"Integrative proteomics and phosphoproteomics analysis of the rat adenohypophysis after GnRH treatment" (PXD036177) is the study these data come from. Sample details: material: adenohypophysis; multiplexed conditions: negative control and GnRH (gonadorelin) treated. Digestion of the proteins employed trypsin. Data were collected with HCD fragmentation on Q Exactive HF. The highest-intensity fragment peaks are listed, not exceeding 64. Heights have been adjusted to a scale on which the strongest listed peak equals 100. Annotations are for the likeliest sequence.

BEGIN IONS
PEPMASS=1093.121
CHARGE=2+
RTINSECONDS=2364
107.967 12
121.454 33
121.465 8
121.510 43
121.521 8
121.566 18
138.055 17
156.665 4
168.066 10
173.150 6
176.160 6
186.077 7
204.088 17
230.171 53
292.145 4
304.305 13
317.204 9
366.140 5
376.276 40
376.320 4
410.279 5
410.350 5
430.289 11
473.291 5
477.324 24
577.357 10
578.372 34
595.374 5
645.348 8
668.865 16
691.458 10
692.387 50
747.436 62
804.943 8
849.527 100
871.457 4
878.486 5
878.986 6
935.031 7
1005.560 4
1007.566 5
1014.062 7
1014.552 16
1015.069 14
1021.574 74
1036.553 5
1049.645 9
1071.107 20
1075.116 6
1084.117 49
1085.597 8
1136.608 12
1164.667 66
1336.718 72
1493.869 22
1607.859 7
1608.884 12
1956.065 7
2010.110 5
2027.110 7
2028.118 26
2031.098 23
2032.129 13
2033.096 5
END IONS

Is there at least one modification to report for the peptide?
Yes, the peptide bears a TMT 6/10/11-plex tag on the N-terminus, a TMT 6/10/11-plex tag on K5 and a TMT 6/10/11-plex tag on K14.

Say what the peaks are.
376.276: y1
477.324: y2
578.372: y3
691.458: y4
849.527: y6
1021.574: y8
1136.608: y9
1493.869: y10
747.436: y10++
1608.884: y11
804.943: y11++
878.486: y12++
935.031: y13++
317.204: b1
430.289: b2
577.357: b3
692.387: b4
1049.645: b5
1164.667: b6
1336.718: b8
668.865: b8++
1607.859: b11
1084.117: p-H2O++
473.291: int DK[TMT6plex]
645.348: int DK[TMT6plex]DG
230.171: tag ion
878.986: y12++ isotope

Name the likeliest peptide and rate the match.
[TMT6plex]-SLFDK[TMT6plex]DGDGTITTK[TMT6plex] [confident, 99%]

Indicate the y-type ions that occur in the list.
y1, y2, y3, y4, y6, y8, y9, y10, y11, y12 and y13.

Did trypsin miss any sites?
Missed cleavage count: 1; located after K5.

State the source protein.
Calmodulin-1 (Calm1, P0DP29), residues 18 to 31 (shared; other genes: 3).

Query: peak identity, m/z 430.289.
mz=430.289; ion=b2; description=the first 2 residues (SL), charge 1+